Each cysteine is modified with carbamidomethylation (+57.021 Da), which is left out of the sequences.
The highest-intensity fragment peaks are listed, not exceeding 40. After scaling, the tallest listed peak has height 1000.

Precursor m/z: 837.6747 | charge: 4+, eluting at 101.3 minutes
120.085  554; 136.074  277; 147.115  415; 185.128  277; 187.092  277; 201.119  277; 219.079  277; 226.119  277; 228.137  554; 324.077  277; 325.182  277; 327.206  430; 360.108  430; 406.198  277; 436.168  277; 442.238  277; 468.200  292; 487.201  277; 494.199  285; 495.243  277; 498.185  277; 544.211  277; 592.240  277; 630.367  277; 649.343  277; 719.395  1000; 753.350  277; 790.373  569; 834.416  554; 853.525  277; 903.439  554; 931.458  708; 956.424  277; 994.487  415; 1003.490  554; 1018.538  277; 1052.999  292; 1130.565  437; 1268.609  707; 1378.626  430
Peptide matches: {"LADDEFVILNLVYETTDKHLSPDGQYVPR": "90%"}
Modifications: none; Precursor error: -0.7 ppm; Matched intensity: 37%; Bond coverage: 9 of 28; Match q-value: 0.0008
Fragment ions: 136.074 (Y immonium), 185.128 (b2), 719.395 (y6), 790.373 (b7), 834.416 (y7), 903.439 (b8), 931.458 (y8), 994.487 (y17-H2O 2+), 1003.490 (y17 2+), 1052.999 (y18 2+), 1130.565 (b10)

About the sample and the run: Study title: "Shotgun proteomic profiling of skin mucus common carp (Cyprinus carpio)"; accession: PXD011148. Organism(s): Cyprinus carpio. Recorded for this sample: material: skin mucus; treatment: non-exposed control; group: non-exposed control. Proteins were digested with trypsin. Acquisition was done on TripleTOF 5600.